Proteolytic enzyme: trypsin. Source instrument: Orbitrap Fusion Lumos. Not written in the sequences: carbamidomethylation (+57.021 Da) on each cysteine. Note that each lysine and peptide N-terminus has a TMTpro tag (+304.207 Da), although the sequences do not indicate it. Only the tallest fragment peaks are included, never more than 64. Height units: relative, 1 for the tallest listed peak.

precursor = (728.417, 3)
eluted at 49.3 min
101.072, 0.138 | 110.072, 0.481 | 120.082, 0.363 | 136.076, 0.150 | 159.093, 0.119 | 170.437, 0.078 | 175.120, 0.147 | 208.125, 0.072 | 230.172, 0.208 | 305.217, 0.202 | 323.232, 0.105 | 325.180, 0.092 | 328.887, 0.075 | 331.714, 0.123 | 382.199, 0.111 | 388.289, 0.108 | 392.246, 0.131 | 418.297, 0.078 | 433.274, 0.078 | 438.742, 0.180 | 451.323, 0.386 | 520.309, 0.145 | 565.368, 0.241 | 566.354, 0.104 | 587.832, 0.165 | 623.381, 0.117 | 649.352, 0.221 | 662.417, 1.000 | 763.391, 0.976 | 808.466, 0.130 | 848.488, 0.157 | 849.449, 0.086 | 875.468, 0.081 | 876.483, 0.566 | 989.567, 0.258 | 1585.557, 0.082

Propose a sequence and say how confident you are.
SQENILQGFSLPNK [very strong]

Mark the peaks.
Q immonium = 101.07, F immonium = 120.08, cleaved tag = 305.22, y3++ = 331.71, b1+ = 392.25, y1+ = 451.32, b2+ = 520.31, y2+ = 565.37, b3+ = 649.35, y3+ = 662.42, b4+ = 763.39, a5+ = 848.49, b5+ = 876.48, b6+ = 989.57